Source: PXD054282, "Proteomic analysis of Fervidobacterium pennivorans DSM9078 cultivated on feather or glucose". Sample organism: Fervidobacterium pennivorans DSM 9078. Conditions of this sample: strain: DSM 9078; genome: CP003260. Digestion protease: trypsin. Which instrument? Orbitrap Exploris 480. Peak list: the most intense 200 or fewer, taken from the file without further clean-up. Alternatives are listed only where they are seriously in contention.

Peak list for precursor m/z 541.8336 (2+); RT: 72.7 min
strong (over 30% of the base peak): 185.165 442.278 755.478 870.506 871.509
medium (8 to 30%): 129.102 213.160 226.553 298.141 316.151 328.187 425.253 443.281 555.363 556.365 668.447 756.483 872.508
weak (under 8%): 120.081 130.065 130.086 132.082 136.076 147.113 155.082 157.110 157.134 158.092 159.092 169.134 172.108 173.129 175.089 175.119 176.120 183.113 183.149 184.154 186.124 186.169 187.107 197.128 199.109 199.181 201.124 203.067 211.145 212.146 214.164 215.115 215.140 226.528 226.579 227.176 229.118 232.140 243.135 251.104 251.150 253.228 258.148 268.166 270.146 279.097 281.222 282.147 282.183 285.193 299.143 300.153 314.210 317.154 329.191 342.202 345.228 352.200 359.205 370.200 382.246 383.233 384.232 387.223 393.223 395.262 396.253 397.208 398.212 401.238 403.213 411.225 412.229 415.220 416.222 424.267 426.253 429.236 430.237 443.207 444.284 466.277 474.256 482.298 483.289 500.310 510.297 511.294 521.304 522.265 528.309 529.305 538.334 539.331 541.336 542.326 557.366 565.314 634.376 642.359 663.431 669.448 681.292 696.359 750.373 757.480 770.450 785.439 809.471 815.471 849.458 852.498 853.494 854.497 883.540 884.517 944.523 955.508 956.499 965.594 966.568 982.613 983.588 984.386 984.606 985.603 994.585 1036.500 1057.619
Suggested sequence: VIDSLIPIGR (0.99)
Modifications: none
Formula: C49H87N13O14
Monoisotopic mass: 1081.6495 Da
Share of listed intensity explained: 83%
Bonds covered: 9 of 9
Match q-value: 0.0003
Neutral mass: 1081.653 Da
Fragment assignments: y(8) 870.506, a(2) 185.165, y(4) 442.278, y(8) 13C 871.509, y(7) 755.478, y(5) 555.363, b(2) 213.160, y(7) 13C 756.483, y(4) 13C 443.281, y(6) 668.447, y(4)-17 425.253, y(8) 13C2 872.508, internal IDS-18 298.141, internal IDS 316.151, y(5) 13C 556.365, b(3) 328.187, y(1) 175.119, b(4)-18 397.208, b(4) 415.220, a(2) 13C 186.169, y(9) 983.588, internal IP-28 183.149, internal IDSL 429.236, y(8)-18 852.498, internal IP 211.145, y(6) 13C 669.448, internal SL 201.124, y(8)-18 13C 853.494, internal ID 229.118, internal DS 203.067, b(5) 528.309, b(2) 13C 214.164, y(2) 232.140, y(4)-18 424.267, b(5)-18 510.297, a(5) 500.310, y(4)-17 13C 426.253, y(7) 13C2 757.480, y(9)-18^2 483.289, b(4) 13C 416.222, internal LI 227.176, y(4) 13C2 444.284, y(2)-17 215.115, y(8)-18 13C2 854.497, internal IDSL 13C 430.237, y(5) 13C2 557.366, internal LI-28 199.181, internal SL-28 173.129, y(3) 345.228, b(3) 13C 329.191, internal PIG 268.166, b(4)-18 13C 398.212, internal IDS 13C 317.154, y(5)-17 538.334, internal SL-18 183.113, internal SLI 314.210, y(1)-18 157.110, internal IDS-18 13C 299.143, internal IP-28 13C 184.154, a(4) 387.223, y(9)-17 966.568, internal IP 13C 212.146, y(1) 13C 176.120, y(1)-17 158.092